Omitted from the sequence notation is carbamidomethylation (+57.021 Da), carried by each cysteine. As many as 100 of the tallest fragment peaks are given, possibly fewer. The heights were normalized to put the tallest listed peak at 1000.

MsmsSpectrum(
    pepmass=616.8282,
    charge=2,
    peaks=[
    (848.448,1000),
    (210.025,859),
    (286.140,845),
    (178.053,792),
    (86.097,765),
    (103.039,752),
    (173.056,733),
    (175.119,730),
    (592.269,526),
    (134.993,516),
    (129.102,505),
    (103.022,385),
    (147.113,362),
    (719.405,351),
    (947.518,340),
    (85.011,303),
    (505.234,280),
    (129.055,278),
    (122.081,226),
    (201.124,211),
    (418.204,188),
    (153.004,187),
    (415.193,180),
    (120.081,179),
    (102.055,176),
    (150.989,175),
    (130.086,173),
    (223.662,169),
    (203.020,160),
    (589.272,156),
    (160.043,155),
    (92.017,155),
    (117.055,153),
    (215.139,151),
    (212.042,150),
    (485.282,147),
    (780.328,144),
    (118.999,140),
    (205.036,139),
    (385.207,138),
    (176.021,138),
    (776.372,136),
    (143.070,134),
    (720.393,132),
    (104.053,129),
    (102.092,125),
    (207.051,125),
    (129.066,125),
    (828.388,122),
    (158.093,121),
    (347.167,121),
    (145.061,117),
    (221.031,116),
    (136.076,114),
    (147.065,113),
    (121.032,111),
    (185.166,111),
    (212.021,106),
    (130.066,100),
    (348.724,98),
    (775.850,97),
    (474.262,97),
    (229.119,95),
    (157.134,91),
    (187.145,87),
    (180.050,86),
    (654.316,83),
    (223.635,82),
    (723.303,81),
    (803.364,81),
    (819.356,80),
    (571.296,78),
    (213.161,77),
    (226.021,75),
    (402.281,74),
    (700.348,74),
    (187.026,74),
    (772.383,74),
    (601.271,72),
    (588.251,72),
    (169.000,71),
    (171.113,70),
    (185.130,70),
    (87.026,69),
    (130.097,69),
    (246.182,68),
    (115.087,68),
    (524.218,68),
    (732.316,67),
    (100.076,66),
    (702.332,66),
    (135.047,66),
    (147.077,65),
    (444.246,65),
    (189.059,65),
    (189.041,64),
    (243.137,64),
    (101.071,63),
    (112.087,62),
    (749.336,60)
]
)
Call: (+43.01)-ELVETSEVRK (90%)
Modified residues: carbamylation on the N-terminus | Elemental formula: C51H89N15O20 | Precursor mass error: +0.8 ppm | Protein's organism: Saccharomyces cerevisiae | Order not shown by the fragments: T5-S6, V8-R9
Labelled peaks:
- 147.113: y(1)
- 402.281: y(3)
- 719.405: y(6)
- 848.448: y(7)
- 947.518: y(8)
- 474.262: y(8)^2
- 173.056: b(1)
- 286.140: b(2)
- 385.207: b(3)
- 702.332: b(6)
- 129.102: y(1)-H2O
- 130.086: y(1)-NH3
- 145.061: a(1)
- 86.097: imm. L/I
- 102.055: imm. E
- 112.087: imm. R-NH3

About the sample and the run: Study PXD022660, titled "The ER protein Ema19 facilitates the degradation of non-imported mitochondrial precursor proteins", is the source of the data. The study's record names Chlamydomonas reinhardtii and Saccharomyces cerevisiae. The sample: material: cell lysate; medium: full medium with 2% glucose; extract: GFP-Trap co-immunoprecipitation, on-bead tryptic digest. enzyme=trypsin. Measurements were performed with Q Exactive HF as the instrument. The software merged each recognised isotope cluster into one peak at charge 1.